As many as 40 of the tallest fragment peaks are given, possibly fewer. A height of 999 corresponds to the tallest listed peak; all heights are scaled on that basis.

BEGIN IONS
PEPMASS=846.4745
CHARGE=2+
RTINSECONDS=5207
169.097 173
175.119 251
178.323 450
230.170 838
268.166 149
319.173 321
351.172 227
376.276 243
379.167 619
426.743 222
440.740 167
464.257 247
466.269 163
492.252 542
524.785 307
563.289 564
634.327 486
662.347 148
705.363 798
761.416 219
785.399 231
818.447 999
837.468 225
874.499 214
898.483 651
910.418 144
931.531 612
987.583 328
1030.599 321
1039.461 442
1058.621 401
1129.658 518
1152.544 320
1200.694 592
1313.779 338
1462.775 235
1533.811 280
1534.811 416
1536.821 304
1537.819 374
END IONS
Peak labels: 175.119 -> y1, 319.173 -> y3, 662.347 -> y6, 761.416 -> y7, 874.499 -> y8, 987.583 -> y9, 1058.621 -> y10, 1129.658 -> y11, 1200.694 -> y12, 1313.779 -> y13, 379.167 -> b1, 492.252 -> b2, 563.289 -> b3, 634.327 -> b4, 705.363 -> b5, 818.447 -> b6, 931.531 -> b7, 1030.599 -> b8, 351.172 -> a1, 464.257 -> a2, 837.468 -> p-H2O 2+, 230.170 -> intact tag
Top hit: [+229.1629]-C[+45.9877]LAAALIVLTESGR
Assignment confidence: 0.99
Modifications: a TMT 6/10/11-plex tag on the N-terminus and methylthio (MMTS) blocking on C1
Molecular formula: C70[13C]4H131N18[15N]O21S2
Calculated monoisotopic mass: 1690.9313 Da
Precursor mass error: +1.9 ppm
Matched intensity: 65%
Cleavages seen: 10 of 13
Protein match: Isoform M1 of Pyruvate kinase PKM (Pkm, P52480-2)
Residues: 423-436
Protein's organism: Mus musculus
Precursor neutral mass: 1690.934 Da
Order taken from the database: L9-E11, S12-G13

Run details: The sample was sourced from Mus musculus. Experimental condition: strain: C57BL/6J; material: quadriceps muscle; extract: TiO2 phosphopeptide enrichment (acetyl-lysine flow-through); sex: male; mixed groups: young, aged, aged + Corylin, pooled reference. The peptides come from proteins digested with trypsin. Instrument for these spectra: Orbitrap Fusion Lumos.